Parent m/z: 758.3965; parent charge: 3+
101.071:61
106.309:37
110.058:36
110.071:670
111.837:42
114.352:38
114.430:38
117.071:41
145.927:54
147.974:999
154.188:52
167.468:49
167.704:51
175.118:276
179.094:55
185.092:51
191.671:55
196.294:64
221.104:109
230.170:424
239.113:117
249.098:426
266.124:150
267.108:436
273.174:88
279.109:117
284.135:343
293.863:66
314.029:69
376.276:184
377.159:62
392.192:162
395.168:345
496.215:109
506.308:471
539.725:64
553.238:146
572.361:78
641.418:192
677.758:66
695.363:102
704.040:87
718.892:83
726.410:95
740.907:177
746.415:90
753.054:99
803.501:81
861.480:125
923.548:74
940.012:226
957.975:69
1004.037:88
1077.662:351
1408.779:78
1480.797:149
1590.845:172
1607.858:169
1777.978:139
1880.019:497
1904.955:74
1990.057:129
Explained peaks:
| m/z | ion |
|---|---|
| 175.118 | y1 +R |
| 506.308 | y4 +IFA |
| 1077.662 | y7 +VK[TMT6plex]D |
| 1408.779 | y10 +SED |
| 1607.858 | y12 +QA |
| 1777.978 | y14 +GI |
| 940.012 | y15++ +T |
| 1004.037 | y16++ +Q |
| 267.108 | b2 +[Acetyl]-SH |
| 395.168 | b3 +Q |
| 496.215 | b4 +T |
| 553.238 | b5 +G |
| 1590.845 | y12-NH3 |
| 1990.057 | y16-NH3 |
| 249.098 | b2-H2O |
| 377.159 | b3-H2O |
| 239.113 | a2 |
| 266.124 | int HQ |
| 572.361 | int DVK[TMT6plex] |
| 101.071 | imm(Q) |
| 110.071 | imm(H) |
| 230.170 | cleaved tag |
Match: [Acetyl]-SHQTGIQASEDVK[TMT6plex]DIFAR
Estimated confidence: 0.99
Calculated monoisotopic mass: 2272.1651 Da
Backbone bonds with an ion: 9 of 17
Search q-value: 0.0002
Observed mass: 2272.168 Da
Order not shown by the fragments: S1-H2, Q7-A8, S9-D11, V12-D14, I15-A17

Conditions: In terms of species, the sample is from Canis lupus familiaris. The sample: strain: MDCK-II. The proteins underwent trypsin digestion. Recorded on Orbitrap Fusion Lumos.